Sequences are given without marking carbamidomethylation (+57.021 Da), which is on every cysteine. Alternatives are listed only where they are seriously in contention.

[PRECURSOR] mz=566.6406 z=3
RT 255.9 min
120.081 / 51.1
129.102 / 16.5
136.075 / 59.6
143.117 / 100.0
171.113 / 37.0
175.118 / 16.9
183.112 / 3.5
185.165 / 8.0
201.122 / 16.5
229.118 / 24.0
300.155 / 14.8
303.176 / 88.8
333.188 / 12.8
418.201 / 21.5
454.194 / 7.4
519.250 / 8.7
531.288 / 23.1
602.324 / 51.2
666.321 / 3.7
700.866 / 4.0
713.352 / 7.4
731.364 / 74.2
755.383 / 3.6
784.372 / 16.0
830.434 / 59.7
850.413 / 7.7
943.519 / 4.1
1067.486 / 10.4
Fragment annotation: 175.118: y1 +R, 303.176: y2 +Q, 418.201: y3 +D, 531.288: y4 +I, 602.324: y5 +A, 731.364: y6 +E, 830.434: y7 +V, 943.519: y8 +L, 171.113: b2 +GI, 300.155: b3 +E, 755.383: b8, 713.352: y6-H2O, 143.117: a2, 201.122: DL-CO internal, 229.118: DL internal
Top hit: GIEAGVDLLVEAIDQR
Confidence: tentative, 50%
Other contenders: GIEAGVDLLVEALDQR - tentative, 50%
These differ only by I and L, which have the same mass.
Neutral mass: 1696.900 Da

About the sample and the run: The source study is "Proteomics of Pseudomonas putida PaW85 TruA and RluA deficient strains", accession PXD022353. Material from Pseudomonas putida KT2440 was analysed. Recorded for this sample: strain: PaW85 (KT2440 isogenic); material: whole cells; genotype: rluA deletion; medium: M9 glucose + casamino acids; time: mid-log phase. Digestion of the proteins employed trypsin. The data come from LTQ Orbitrap XL.